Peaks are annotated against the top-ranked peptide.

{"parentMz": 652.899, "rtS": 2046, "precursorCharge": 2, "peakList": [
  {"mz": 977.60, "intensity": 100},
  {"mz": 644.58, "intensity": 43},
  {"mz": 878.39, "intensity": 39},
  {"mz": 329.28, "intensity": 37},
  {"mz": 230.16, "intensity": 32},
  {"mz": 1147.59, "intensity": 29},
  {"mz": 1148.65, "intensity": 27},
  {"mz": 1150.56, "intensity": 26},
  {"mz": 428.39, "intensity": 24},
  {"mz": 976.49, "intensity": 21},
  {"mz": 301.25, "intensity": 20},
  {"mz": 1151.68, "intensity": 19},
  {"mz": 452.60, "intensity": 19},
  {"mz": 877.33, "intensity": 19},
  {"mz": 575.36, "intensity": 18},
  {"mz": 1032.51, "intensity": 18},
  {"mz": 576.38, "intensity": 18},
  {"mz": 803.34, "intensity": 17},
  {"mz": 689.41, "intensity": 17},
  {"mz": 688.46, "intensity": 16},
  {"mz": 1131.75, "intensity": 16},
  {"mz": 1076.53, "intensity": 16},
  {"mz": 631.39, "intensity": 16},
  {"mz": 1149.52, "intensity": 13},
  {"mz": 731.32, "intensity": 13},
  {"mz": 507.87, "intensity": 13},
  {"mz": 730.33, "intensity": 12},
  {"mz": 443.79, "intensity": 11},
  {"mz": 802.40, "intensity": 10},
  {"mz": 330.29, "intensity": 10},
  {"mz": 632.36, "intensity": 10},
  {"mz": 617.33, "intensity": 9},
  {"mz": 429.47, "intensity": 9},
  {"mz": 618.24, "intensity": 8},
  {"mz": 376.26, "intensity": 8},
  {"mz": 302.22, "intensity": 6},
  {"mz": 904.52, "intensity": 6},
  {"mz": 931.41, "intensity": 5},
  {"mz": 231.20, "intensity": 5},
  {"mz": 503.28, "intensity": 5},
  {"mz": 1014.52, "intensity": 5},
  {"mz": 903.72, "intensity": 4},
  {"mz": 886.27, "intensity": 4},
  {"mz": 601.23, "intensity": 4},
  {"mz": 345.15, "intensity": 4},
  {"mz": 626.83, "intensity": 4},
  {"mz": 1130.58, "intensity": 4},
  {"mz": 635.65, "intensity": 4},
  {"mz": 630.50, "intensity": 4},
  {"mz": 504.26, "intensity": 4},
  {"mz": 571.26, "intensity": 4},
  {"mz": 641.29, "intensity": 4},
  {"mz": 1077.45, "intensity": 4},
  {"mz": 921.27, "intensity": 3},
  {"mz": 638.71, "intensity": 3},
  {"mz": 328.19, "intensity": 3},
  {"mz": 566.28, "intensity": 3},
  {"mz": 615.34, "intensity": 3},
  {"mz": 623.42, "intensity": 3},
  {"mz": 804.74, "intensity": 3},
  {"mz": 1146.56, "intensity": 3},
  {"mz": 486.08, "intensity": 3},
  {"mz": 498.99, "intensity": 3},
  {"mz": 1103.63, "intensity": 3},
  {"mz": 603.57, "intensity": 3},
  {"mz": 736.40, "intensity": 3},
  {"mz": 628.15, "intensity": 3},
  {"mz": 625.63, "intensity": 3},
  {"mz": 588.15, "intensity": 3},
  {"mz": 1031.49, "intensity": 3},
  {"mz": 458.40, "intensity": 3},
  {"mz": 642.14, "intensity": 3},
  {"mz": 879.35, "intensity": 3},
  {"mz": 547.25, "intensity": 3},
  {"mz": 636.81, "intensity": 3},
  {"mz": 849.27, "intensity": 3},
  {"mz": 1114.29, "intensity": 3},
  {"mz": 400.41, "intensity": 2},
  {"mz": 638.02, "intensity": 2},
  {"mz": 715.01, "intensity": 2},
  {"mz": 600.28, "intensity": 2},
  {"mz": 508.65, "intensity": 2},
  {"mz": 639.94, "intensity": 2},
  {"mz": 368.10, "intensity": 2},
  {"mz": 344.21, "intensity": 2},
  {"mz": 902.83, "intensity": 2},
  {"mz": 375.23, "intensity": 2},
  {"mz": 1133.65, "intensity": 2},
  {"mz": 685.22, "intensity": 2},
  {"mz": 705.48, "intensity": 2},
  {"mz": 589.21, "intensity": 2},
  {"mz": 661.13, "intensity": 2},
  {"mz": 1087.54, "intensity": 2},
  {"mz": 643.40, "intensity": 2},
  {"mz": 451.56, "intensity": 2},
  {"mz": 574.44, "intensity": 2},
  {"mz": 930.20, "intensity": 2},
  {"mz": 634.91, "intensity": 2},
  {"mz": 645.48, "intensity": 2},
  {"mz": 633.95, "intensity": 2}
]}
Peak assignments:
m/z 503.28: y4
m/z 617.33: y5
m/z 730.33: y6
m/z 877.33: y7
m/z 976.49: y8
m/z 329.28: b1
m/z 428.39: b2
m/z 575.36: b3
m/z 688.46: b4
m/z 802.40: b5
m/z 903.72: b6
m/z 1031.49: b7
m/z 1130.58: b8
m/z 600.28: y5-NH3
m/z 1014.52: b7-NH3
m/z 301.25: a1
m/z 400.41: a2
m/z 429.47: b2 13C
Potential peptides: {"[TMT6plex]-VVFLNTQVR": "high, 99%"}
Formula: C57[13C]4H102N15[15N]O15 | Monoisotopic mass: 1303.7815 Da | Explained intensity: 24% | Bonds covered: 8 of 8 | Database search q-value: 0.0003 | Source protein: Carboxypeptidase N subunit 2 (Cpn2, Q9DBB9) | Protein positions: 78-86 | Precursor neutral mass: 1303.783 Da

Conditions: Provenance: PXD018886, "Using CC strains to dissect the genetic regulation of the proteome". Species: Mus musculus. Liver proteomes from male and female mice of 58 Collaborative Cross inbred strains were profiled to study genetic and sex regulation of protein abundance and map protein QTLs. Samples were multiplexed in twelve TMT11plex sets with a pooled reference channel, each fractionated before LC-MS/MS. Conditions of this sample: material: liver; strain: Collaborative Cross inbred strains (mixed); mixed: 10 Collaborative Cross mice of both sexes plus pooled reference channel. The digestion used trypsin. How were the spectra acquired? On Orbitrap Fusion Lumos, using CID. Fragment masses are of low resolution, good to about 0.5 m/z.